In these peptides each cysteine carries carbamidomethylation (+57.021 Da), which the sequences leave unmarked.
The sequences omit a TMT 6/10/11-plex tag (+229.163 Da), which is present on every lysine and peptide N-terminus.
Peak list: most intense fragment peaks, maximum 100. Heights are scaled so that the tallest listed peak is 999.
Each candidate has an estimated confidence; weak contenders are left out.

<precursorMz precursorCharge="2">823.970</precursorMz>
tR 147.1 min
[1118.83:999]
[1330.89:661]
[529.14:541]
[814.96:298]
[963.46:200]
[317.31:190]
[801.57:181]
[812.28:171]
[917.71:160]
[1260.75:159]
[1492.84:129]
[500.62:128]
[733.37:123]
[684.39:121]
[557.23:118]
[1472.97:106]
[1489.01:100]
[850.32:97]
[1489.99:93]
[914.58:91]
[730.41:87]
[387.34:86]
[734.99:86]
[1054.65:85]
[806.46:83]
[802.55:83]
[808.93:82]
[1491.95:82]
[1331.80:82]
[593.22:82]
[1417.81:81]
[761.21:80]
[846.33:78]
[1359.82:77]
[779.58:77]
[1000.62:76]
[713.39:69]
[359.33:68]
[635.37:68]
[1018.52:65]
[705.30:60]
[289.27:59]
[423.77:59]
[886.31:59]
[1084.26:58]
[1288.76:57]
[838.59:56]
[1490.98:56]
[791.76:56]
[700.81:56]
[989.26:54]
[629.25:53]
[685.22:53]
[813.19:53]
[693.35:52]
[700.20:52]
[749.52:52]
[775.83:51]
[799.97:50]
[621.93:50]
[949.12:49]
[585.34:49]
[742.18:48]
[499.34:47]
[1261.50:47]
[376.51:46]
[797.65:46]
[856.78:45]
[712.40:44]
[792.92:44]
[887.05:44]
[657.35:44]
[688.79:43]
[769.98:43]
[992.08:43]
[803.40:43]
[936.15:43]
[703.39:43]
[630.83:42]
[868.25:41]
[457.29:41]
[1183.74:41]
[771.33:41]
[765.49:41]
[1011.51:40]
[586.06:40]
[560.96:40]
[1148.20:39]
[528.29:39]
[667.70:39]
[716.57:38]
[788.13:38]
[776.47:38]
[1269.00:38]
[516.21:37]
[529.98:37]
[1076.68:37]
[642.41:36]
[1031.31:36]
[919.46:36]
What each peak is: 1118.83 [y10], 1330.89 [y12], 529.14 [b3], 814.96 [precursor-H2O^2+], 317.31 [b1], 801.57 [y7], 917.71 [b7], 1260.75 [b10], 733.37 [b5], 1472.97 [b12], 914.58 [y8], 730.41 [y6], 387.34 [y3], 802.55 [y7 iso1], 1331.80 [y12 iso1], 1359.82 [b11], 1000.62 [b8-H2O], 1018.52 [b8], 289.27 [a1], 499.34 [y4-NH3], 529.98 [b3 iso1]
Possible identities:
- SPDGFLATLEVLR | 0.99
Modifications: only the fixed ones; Molecular formula: C72[13C]4H124N17[15N]O22; Calculated mass: 1645.9242 Da; Bonds covered: 9 of 12; Protein: NAD-dependent protein deacetylase sir-2.1 (PAPYR_2823, A0ABQ8UUC6); Organism: Paratrimastix pyriformis

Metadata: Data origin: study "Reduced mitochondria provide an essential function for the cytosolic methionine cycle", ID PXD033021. The sample was prepared from Paratrimastix pyriformis. Experimental condition: material: cells; tmt channels: differential centrifugation subcellular fractions (LOPIT). The peptides come from proteins digested with trypsin. The spectra come from Orbitrap Fusion, and fragmentation was by CID. Fragment masses are of low resolution, good to about 0.5 m/z.